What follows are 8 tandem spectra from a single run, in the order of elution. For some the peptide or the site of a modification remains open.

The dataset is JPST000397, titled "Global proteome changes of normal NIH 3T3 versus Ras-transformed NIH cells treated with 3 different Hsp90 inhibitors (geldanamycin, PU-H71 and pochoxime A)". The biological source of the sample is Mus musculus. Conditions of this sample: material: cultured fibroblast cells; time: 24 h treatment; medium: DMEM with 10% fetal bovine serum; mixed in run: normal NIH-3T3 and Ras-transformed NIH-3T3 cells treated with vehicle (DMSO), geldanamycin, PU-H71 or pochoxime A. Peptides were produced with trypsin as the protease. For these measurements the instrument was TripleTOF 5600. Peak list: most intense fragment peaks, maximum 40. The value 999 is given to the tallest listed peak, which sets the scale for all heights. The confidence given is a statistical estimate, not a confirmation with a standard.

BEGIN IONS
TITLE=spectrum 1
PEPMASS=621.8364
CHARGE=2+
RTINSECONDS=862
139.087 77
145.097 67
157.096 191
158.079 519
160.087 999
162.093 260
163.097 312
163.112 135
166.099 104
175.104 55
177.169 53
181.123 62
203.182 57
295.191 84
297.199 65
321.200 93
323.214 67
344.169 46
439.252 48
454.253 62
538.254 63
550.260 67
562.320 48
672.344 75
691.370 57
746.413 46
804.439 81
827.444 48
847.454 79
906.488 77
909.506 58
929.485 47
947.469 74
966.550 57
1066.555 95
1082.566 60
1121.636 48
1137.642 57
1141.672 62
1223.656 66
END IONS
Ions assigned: nothing assigned
Rank 1: no peptide assigned

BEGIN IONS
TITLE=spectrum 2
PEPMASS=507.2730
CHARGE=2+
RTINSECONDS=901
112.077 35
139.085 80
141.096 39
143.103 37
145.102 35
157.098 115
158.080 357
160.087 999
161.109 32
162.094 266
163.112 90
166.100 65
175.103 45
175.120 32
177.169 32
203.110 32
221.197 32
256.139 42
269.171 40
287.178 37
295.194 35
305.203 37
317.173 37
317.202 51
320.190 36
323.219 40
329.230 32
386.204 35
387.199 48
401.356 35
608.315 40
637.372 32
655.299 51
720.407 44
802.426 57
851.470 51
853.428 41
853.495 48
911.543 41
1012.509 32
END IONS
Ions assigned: nothing assigned
Rank 1: no peptide assigned

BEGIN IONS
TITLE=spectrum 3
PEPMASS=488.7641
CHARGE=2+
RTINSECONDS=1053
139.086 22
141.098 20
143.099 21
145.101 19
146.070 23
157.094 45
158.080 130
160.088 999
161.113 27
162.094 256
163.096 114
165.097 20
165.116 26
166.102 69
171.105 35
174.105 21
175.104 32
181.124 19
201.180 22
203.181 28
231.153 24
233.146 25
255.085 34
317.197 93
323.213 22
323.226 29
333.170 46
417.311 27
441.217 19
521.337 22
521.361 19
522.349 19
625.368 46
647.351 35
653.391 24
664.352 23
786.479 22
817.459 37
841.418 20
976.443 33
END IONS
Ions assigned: nothing assigned
Rank 1: not identified

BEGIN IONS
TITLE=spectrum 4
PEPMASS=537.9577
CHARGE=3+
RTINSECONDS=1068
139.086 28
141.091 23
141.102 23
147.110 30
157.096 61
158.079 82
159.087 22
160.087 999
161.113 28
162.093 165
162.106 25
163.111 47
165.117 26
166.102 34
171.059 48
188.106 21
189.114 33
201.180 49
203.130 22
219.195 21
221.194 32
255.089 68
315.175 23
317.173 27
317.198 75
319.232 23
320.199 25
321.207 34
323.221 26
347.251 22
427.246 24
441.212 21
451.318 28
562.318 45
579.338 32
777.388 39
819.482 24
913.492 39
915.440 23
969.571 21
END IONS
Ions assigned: nothing assigned
Rank 1: unknown

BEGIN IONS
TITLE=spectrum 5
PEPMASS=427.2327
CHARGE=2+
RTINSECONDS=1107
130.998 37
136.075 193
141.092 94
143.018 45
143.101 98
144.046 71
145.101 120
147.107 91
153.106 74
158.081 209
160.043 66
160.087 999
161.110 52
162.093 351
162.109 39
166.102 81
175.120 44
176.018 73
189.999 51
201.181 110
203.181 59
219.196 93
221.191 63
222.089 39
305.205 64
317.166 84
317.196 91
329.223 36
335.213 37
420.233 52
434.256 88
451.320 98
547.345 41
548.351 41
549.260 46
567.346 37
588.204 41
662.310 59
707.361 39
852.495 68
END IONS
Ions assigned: nothing assigned
Rank 1: none found

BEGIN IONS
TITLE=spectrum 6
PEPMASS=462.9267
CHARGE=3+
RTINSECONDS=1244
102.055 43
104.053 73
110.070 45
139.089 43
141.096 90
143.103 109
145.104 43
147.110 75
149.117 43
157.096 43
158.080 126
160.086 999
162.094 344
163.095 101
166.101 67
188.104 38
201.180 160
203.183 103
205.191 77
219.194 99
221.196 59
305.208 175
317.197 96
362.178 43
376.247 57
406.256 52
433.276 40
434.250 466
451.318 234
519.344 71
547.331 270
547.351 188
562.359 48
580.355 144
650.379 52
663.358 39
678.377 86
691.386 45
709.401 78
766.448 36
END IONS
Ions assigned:
y1: 451.318
y2: 580.355
y3: 709.401
b1: 376.247
b4: 678.377
y2-H2O: 562.359
y3-H2O: 691.386
a4: 650.379
imm. E: 102.055
Rank 1: (itraq8)-AQSSEEK(itraq8) (confidence 70%); something else (confidence 30%)

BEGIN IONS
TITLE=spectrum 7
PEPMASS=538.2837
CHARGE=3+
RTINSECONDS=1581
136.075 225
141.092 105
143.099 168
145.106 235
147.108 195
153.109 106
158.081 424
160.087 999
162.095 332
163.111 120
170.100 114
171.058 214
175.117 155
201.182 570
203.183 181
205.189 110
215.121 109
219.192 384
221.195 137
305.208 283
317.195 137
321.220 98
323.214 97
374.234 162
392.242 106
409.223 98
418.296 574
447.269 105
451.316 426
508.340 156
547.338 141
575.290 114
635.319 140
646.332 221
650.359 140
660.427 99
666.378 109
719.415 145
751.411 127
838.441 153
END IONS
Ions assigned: nothing assigned
Rank 1: not identified

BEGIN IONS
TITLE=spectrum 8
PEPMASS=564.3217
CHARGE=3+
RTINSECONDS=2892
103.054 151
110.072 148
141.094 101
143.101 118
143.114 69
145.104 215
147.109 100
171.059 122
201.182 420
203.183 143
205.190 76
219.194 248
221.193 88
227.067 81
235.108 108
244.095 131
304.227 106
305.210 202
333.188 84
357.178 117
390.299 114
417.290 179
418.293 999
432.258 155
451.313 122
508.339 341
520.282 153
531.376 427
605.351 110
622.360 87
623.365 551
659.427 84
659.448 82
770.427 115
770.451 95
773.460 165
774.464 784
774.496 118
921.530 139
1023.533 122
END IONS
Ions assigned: nothing assigned
Rank 1: unidentified